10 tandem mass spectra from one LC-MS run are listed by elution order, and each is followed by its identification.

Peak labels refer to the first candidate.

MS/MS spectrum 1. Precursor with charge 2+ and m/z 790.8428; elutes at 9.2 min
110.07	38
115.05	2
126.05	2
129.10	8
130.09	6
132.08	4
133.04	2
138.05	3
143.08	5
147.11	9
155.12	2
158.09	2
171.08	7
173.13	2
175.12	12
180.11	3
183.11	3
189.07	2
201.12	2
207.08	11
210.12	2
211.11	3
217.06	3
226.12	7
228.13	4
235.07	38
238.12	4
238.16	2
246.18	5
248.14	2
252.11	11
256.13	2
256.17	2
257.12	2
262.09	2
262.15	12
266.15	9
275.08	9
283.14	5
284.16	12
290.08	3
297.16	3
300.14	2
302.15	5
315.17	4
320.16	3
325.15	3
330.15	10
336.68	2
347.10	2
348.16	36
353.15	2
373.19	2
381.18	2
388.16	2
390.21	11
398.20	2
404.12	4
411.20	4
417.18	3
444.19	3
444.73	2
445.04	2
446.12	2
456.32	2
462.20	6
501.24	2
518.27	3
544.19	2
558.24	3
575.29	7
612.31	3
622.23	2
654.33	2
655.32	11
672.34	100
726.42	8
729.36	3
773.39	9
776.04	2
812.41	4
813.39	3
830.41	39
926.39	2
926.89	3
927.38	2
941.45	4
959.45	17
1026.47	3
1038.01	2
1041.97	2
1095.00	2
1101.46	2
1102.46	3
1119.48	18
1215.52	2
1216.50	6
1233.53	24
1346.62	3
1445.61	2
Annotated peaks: {"imm C(cam)": 133.04, "y1-17": 158.09, "b2-64": 171.08, "internal-SI-28": 173.13, "y1": 175.12, "internal-SI-18": 183.11, "internal-SI": 201.12, "a2": 207.08, "b2-18": 217.06, "internal-IN": 228.13, "b2": 235.07, "internal-GTP-18": 238.12, "internal-GTP": 256.13, "internal-QQ": 257.12, "internal-C(cam)E-28": 262.09, "y2": 262.15, "internal-NC(cam)": 275.08, "internal-PGQ": 283.14, "b3-64": 284.16, "internal-C(cam)E": 290.08, "internal-SIN-18": 297.16, "internal-SIN": 315.17, "a3": 320.16, "b3-18": 330.15, "internal-C(cam)EG": 347.10, "b3": 348.16, "y3-17": 373.19, "internal-INC(cam)": 388.16, "y3": 390.21, "b4-64": 398.20, "internal-NC(cam)E": 404.12, "internal-PGQQ": 411.20, "b4-18": 444.19, "b4": 462.20, "y4-17": 501.24, "y4": 518.27, "b5-64": 558.24, "y5": 575.29, "b5": 622.23, "y6-18": 654.33, "y6-17": 655.32, "y6": 672.34, "y7": 773.39, "y8-18": 812.41, "y8-17": 813.39, "y8": 830.41, "y9-18": 941.45, "y9": 959.45, "y10-17": 1102.46, "y10": 1119.48, "y11-18": 1215.52, "y11-17": 1216.50, "y11": 1233.53, "y12": 1346.62}
Potential peptides:
  M(ox)SINC(cam)EGTPGQQSR | almost certain
Elemental formula: C60H101N21O25S2
Cleavages seen: 12 of 13
Observed mass: 1579.671 Da

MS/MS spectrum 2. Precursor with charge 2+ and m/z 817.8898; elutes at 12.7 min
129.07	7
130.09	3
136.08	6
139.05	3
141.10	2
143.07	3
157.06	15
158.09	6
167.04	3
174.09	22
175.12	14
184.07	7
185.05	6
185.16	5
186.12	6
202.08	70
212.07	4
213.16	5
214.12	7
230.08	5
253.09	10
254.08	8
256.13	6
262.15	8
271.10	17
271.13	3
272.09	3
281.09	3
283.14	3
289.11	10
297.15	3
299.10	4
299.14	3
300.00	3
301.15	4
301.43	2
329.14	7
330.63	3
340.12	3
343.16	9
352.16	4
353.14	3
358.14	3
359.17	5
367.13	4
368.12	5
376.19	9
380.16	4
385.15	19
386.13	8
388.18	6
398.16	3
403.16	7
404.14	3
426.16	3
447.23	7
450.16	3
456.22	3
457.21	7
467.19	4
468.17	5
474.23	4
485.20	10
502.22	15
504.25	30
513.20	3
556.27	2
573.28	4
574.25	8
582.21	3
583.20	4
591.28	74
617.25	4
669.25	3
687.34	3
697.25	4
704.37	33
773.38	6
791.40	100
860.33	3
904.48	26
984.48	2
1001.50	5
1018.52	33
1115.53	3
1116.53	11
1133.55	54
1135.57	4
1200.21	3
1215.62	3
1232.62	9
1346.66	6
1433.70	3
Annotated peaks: {"internal-GA": 129.07, "y1-17": 158.09, "a2": 174.09, "y1": 175.12, "b2-18": 184.07, "b2-17": 185.05, "internal-NV-28": 186.12, "b2": 202.08, "internal-NV": 214.12, "internal-DN": 230.08, "y2": 262.15, "b3-18": 271.10, "b3-17": 272.09, "internal-SNV-18": 283.14, "b3": 289.11, "internal-SNV": 301.15, "internal-NVD": 329.14, "internal-DNL": 343.16, "y3-17": 359.17, "y3": 376.19, "b4-18": 385.15, "b4-17": 386.13, "internal-SSNV": 388.18, "b4": 403.16, "y4": 447.23, "a5": 474.23, "b5-17": 485.20, "b5": 502.22, "y5": 504.25, "y6-18": 573.28, "y6-17": 574.25, "y6": 591.28, "b6": 617.25, "y7-17": 687.34, "y7": 704.37, "y8-18": 773.38, "y8": 791.40, "y9": 904.48, "y10-17": 1001.50, "y10": 1018.52, "y11-18": 1115.53, "y11-17": 1116.53, "y11": 1133.55, "y12": 1232.62, "y13": 1346.66, "y14": 1433.70}
Potential peptides:
  NSSNVDNLSISGANSR | almost certain
Elemental formula: C63H107N23O28
Cleavages seen: 14 of 15
Observed mass: 1633.765 Da

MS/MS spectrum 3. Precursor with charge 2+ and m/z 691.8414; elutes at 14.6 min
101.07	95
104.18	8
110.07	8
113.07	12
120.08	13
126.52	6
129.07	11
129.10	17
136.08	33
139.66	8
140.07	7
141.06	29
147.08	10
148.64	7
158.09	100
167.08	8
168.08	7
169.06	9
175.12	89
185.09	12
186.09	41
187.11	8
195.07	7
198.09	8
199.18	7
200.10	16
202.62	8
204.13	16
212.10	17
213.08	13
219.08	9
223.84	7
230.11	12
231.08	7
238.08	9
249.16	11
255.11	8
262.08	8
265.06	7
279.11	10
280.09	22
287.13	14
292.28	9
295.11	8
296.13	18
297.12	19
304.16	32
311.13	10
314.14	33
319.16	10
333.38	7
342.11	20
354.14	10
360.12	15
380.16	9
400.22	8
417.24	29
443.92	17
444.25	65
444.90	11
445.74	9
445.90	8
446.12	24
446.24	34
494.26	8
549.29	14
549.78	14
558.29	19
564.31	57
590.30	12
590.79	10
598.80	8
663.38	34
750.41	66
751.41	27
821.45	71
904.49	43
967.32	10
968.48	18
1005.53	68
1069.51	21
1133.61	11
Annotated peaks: {"imm Q": 101.07, "imm F": 120.08, "a2": 158.09, "b2-18": 168.08, "b2-17": 169.06, "y1": 175.12, "b2": 186.09, "internal-SV": 187.11, "internal-AQ": 200.10, "internal-QT-18": 212.10, "internal-M(ox)A": 219.08, "internal-QT": 230.11, "y2-17": 287.13, "b3-18": 296.13, "b3-17": 297.12, "y2": 304.16, "b3": 314.14, "y3-17": 400.22, "y3": 417.24, "y4": 564.31, "y10-18^2+": 590.30, "y10-17^2+": 590.79, "y5": 663.38, "y6": 750.41, "y7": 821.45, "y8-64": 904.49, "y8": 968.48, "y9-64": 1005.53, "y9": 1069.51}
Potential peptides:
  NAQTM(ox)ASVFIER | almost certain
Elemental formula: C58H95N17O20S
Cleavages seen: 10 of 11
Observed mass: 1381.668 Da

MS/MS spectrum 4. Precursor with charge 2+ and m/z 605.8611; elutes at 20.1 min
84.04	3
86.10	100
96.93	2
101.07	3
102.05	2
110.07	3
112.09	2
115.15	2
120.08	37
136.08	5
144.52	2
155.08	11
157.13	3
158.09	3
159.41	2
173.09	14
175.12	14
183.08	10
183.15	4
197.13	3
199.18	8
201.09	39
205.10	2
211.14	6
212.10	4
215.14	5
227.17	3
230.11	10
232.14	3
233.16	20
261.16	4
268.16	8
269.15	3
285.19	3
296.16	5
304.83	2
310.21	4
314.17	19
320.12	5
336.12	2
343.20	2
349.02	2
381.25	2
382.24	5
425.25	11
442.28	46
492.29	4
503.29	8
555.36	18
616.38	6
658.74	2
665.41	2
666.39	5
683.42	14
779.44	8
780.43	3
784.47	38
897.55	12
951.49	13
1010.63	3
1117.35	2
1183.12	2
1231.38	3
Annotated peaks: {"imm E-18": 84.04, "imm L/I": 86.10, "imm Q": 101.07, "a1": 102.05, "imm R-17": 112.09, "y1-17": 158.09, "a2": 173.09, "y1": 175.12, "b2-18": 183.08, "internal-IP-28": 183.15, "internal-LT-18": 197.13, "internal-LL-28": 199.18, "b2": 201.09, "internal-IP": 211.14, "internal-TQ-18": 212.10, "internal-LT": 215.14, "internal-LL": 227.17, "internal-TQ": 230.11, "y2": 232.14, "internal-PLG": 268.16, "b3-18": 296.16, "b3": 314.17, "internal-LTQ": 343.20, "y4-17": 425.25, "y4": 442.28, "y5": 555.36, "y6-17": 666.39, "y6": 683.42, "y7": 784.47, "y8": 897.55, "y9": 1010.63}
Potential peptides:
  EALLTQIPLGR | almost certain
Elemental formula: C54H95N15O16
Cleavages seen: 8 of 10
Observed mass: 1209.708 Da
Probable second peptide in the scan: IFGDYLSGALR (2+, m/z 606.32): b2 261.16, y5 503.29, y6 616.38, y7 779.44, y9 951.49

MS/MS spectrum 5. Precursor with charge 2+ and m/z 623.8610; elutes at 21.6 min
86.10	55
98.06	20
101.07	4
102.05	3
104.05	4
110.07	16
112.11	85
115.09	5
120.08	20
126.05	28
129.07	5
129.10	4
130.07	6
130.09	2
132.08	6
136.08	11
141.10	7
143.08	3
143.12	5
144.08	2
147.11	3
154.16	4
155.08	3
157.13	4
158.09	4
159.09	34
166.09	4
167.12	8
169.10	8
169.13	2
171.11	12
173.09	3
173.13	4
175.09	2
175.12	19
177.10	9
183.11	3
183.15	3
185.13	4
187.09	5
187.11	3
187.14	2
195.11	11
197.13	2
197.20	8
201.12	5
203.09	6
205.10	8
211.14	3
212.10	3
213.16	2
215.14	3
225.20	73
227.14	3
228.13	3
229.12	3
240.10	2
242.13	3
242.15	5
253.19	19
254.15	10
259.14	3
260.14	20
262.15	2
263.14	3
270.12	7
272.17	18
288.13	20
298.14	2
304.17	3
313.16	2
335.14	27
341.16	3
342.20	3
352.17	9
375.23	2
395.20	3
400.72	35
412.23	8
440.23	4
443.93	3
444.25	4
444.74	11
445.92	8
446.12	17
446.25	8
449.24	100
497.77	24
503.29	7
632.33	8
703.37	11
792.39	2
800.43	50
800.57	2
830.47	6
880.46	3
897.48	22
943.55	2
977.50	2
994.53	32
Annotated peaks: {"imm L/I": 86.10, "imm Q": 101.07, "imm E": 102.05, "imm F": 120.08, "y1-17": 158.09, "y1": 175.12, "a2": 177.10, "b2-18": 187.09, "b2": 205.10, "b3": 304.17, "y7": 830.47, "y8": 943.55}
Potential peptides:
  GFVLTQLELAR | highly likely
Elemental formula: C57H95N15O16
Cleavages seen: 4 of 10
Observed mass: 1245.707 Da

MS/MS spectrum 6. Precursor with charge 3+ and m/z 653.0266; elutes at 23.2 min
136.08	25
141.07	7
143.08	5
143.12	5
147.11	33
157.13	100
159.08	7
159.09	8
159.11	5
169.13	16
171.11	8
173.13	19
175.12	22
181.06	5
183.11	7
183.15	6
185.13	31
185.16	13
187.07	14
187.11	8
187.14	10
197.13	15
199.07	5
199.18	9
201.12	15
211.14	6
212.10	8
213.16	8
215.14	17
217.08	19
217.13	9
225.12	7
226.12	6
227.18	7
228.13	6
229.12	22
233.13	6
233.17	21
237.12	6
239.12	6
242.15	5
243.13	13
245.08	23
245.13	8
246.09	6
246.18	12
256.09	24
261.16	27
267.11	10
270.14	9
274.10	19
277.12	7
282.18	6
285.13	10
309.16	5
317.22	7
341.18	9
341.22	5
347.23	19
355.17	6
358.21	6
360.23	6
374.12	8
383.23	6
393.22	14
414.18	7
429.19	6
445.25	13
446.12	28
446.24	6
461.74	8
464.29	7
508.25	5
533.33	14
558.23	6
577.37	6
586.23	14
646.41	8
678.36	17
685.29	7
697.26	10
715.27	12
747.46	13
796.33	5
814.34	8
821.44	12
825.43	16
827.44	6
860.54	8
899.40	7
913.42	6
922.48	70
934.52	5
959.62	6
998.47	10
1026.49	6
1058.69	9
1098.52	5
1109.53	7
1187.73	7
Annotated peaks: {"y1": 147.11, "a2": 157.13, "b2": 185.13, "y4-17^2+": 215.14, "y2": 246.18, "y3": 347.23, "internal-FHE": 414.18, "y5": 533.33, "y6": 646.41, "y7": 747.46, "y8": 860.54, "b8": 899.40, "y17-18^2+": 934.52, "y9": 959.62, "b9": 998.47, "y10": 1058.69, "y11": 1187.73}
Potential peptides:
  ALEGDFHEVVLTLSVTVK | almost certain
Elemental formula: C89H145N21O28
Cleavages seen: 11 of 17
Observed mass: 1956.058 Da

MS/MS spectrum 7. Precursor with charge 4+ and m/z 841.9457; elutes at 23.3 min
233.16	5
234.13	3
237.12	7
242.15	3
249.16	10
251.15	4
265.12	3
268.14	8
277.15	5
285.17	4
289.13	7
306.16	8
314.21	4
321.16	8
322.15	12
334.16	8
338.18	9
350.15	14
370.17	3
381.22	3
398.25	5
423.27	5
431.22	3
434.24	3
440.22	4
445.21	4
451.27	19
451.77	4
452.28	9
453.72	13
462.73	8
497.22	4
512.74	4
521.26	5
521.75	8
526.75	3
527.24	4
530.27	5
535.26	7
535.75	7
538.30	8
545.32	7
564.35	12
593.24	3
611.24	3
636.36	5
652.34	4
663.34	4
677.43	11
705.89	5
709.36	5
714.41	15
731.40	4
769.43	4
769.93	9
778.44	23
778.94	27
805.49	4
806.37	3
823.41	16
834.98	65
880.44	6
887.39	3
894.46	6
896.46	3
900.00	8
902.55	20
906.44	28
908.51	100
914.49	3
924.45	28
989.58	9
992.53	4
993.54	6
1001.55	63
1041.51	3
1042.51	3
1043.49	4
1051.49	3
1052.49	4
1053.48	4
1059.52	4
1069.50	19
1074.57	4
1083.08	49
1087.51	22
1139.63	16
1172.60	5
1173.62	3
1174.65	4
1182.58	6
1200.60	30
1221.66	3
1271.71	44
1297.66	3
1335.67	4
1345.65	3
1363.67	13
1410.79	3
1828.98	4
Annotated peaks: {"internal-TY-28": 237.12, "internal-LQ": 242.15, "internal-YL-28": 249.16, "internal-LH": 251.15, "internal-TY": 265.12, "internal-YL": 277.15, "internal-QR": 285.17, "internal-WF-28": 306.16, "b3": 314.21, "y2-17": 321.16, "internal-YW-28": 322.15, "internal-WF": 334.16, "y2": 338.18, "internal-YW": 350.15, "internal-PGQS": 370.17, "internal-LQR": 398.25, "a4": 423.27, "y3-17": 434.24, "b4": 451.27, "y7^2+": 451.77, "b9-18^2+": 453.72, "b9^2+": 462.73, "internal-YWF": 497.22, "b10-18^2+": 535.26, "b10-17^2+": 535.75, "b5": 538.30, "internal-FLQR": 545.32, "y4": 564.35, "y11^2+": 636.36, "b6": 652.34, "y5": 677.43, "y12-17^2+": 705.89, "b7": 709.36, "y12^2+": 714.41, "y13-18^2+": 769.43, "y13-17^2+": 769.93, "y13^2+": 778.44, "y13^2+ isotope": 778.94, "y6": 805.49, "b8-17": 806.37, "b8": 823.41, "y14^2+": 834.98, "a9": 896.46, "y15-17^2+": 900.00, "y7": 902.55, "b9-18": 906.44, "y15^2+": 908.51, "b9": 924.45, "y8": 989.58, "y16^2+": 1001.55, "a10": 1059.52, "b10-18": 1069.50, "y17-17^2+": 1074.57, "y17^2+": 1083.08, "b10": 1087.51, "y18^2+": 1139.63, "a11": 1172.60, "b11-18": 1182.58, "b11": 1200.60, "y11": 1271.71, "b23-18^2+": 1335.67, "b12-18": 1345.65, "b12": 1363.67, "y12-17": 1410.79}
Potential peptides:
  SLLHSNGNTYLYWFLQRPGQSPQLLIYR | almost certain
Elemental formula: C157H234N42O41
Cleavages seen: 21 of 27
Observed mass: 3363.754 Da

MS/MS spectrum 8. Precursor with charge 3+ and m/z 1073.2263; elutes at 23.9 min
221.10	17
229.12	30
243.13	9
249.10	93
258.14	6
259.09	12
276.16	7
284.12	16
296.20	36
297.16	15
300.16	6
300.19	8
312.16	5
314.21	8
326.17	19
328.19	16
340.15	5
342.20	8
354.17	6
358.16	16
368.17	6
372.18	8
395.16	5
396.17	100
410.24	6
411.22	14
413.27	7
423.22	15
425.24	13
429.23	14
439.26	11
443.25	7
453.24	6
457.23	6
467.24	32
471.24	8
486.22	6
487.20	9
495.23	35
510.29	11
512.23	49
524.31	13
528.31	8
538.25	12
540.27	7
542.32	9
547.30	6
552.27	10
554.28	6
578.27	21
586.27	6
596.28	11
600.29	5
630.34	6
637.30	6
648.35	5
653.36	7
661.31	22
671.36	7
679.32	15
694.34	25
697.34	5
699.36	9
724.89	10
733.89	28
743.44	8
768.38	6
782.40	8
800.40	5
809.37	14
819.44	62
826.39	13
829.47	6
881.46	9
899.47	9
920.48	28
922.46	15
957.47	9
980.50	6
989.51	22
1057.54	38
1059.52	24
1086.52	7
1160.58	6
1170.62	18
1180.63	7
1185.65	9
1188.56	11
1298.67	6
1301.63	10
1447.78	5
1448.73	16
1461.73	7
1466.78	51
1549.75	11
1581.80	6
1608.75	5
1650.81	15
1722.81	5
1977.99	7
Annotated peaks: {"internal-EPG": 284.12, "b3-18": 296.20, "internal-PAQ": 297.16, "internal-GEL": 300.16, "internal-TVV": 300.19, "b3": 314.21, "internal-VEP": 326.17, "internal-VVE": 328.19, "internal-EVE-18": 340.15, "internal-EIV": 342.20, "internal-EEI-18": 354.17, "internal-EVE": 358.16, "internal-EEI": 372.18, "internal-PAQI": 410.24, "b4": 413.27, "internal-TVVE": 429.23, "internal-VEVE": 457.23, "internal-VEEI": 471.24, "internal-EVEE": 487.20, "internal-PGELD": 512.23, "b5-18": 524.31, "b5": 542.32, "internal-PAQIH": 547.30, "y4": 552.27, "internal-PAQIHT": 648.35, "y13-18^2+": 724.89, "y13^2+": 733.89, "y14-18^2+": 782.40, "y7": 819.44, "b8-18": 881.46, "b8": 899.47, "y8": 920.48, "y18-18^2+": 980.50, "y18^2+": 989.51, "y9": 1057.54, "y10": 1170.62, "y11": 1298.67, "y13": 1466.78, "y14": 1581.80, "y18": 1977.99}
Potential peptides:
  ITVVEVEEIVEPGELDPAQIHTPGIYVDR | highly likely
Elemental formula: C144H229N35O48
Cleavages seen: 13 of 28
Observed mass: 3216.657 Da

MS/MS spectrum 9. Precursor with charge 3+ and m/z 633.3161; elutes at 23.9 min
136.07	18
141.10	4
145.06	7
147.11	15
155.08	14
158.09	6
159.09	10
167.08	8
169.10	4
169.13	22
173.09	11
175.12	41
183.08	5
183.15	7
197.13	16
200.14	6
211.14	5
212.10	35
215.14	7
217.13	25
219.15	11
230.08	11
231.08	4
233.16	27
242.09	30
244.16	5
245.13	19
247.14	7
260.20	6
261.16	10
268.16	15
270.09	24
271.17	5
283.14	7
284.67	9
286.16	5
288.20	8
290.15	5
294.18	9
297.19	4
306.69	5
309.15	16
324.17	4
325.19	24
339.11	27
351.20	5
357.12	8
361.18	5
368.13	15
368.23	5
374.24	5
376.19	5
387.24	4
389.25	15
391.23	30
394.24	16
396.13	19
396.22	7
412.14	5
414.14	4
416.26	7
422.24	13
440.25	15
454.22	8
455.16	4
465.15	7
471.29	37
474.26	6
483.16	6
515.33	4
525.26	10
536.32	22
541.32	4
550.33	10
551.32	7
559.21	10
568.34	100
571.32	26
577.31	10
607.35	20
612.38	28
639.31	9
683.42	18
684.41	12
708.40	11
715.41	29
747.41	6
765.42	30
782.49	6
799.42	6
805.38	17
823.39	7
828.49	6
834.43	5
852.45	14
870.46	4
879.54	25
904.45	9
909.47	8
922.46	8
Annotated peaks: {"imm Y": 136.07, "y1-17": 158.09, "y1": 175.12, "a2": 219.15, "b2": 247.14, "y5^2+": 286.16, "y2": 290.15, "y3": 361.18, "b3": 376.19, "y4": 474.26, "y5": 571.32, "y6": 684.41, "y7": 799.42, "y8-18": 852.45, "y8": 870.46}
Potential peptides:
  FVEFYGDGLADLPLADR | highly likely
Elemental formula: C88H128N20O27
Cleavages seen: 10 of 16
Observed mass: 1896.926 Da
Probable second peptide in the scan: APNLEGGPSVFIFPPNIK (3+, m/z 633.01): y1 147.11, b2 169.10, y2 260.20, b3 283.14, y4 471.29, b5 525.26, y5 568.34, b7 639.31, y6 715.41, b9 823.39, y7 828.49, b10 922.46

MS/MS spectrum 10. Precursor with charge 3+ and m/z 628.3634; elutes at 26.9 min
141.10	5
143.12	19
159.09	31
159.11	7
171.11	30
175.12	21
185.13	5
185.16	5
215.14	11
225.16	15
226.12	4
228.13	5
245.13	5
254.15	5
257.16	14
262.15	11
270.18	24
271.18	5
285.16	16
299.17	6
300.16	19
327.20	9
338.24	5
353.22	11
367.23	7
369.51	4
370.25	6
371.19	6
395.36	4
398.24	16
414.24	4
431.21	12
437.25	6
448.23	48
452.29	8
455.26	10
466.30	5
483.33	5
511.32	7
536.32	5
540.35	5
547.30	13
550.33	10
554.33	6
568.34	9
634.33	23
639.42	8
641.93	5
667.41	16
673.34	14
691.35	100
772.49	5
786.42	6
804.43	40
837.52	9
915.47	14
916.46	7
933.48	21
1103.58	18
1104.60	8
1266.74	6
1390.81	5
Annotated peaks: {"a2": 143.12, "imm W": 159.09, "b2": 171.11, "y1": 175.12, "internal-AGV": 228.13, "y2-17": 245.13, "y2": 262.15, "b3": 270.18, "internal-GAGV": 285.16, "internal-GLE": 300.16, "internal-GVIG": 327.20, "y3-17": 431.21, "y3": 448.23, "a6": 483.33, "b6": 511.32, "a7": 540.35, "y4": 547.30, "b7-18": 550.33, "b7": 568.34, "y5": 634.33, "a8": 639.42, "b8": 667.41, "y6-18": 673.34, "y6": 691.35, "y7-18": 786.42, "y7": 804.43, "b10": 837.52, "y8-18": 915.47, "y8-17": 916.46, "y8": 933.48, "y10": 1103.58}
Potential peptides:
  LGVIGAGVIGLELGSVWSR | almost certain
Elemental formula: C86H143N23O24
Cleavages seen: 15 of 18
Observed mass: 1882.068 Da

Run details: Peptides were produced with trypsin as the protease. Instrument: Q Exactive, HCD.